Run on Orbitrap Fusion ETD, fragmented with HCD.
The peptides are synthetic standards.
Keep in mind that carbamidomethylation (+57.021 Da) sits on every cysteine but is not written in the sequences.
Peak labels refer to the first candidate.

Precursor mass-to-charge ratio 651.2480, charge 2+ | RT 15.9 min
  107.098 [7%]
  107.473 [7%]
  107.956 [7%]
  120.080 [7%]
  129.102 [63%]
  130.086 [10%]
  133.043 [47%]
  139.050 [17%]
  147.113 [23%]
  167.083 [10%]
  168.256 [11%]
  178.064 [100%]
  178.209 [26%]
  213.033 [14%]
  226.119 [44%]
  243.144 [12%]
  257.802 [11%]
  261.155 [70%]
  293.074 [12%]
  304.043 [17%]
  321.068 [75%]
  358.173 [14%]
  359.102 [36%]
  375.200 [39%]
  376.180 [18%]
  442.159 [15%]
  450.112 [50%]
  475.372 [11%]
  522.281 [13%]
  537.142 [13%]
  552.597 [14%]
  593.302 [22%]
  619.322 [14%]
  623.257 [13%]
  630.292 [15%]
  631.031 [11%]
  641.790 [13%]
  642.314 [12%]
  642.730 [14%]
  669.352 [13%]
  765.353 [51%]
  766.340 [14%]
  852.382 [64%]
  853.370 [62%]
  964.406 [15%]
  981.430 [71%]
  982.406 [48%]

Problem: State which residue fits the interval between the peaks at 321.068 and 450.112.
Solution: The residue mass of glutamate (E) is 129.043, which matches the gap of 129.044.

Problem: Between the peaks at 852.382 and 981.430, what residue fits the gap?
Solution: Gap 129.048: glutamate (E), residue mass 129.043.

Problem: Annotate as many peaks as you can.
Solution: imm F (120.08), y1-18 (129.10), y1-17 (130.09), a1 (133.04), y1 (147.11), y2-18 (243.14), y2 (261.16), a2 (293.07), b2 (321.07), y3-17 (358.17), y3 (375.20), b3 (450.11), b4 (537.14), y5 (593.30), p-17^2 (642.73), y7 (765.35), y8 (852.38), y8 iso1 (853.37), y9-17 (964.41), y9 (981.43)

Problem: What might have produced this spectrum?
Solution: CCESGDAFNNK
Certainty: 99%

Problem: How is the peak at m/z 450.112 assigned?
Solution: m/z 450.112 is due to b3, that is, the first 3 residues (CCE), charge 1+.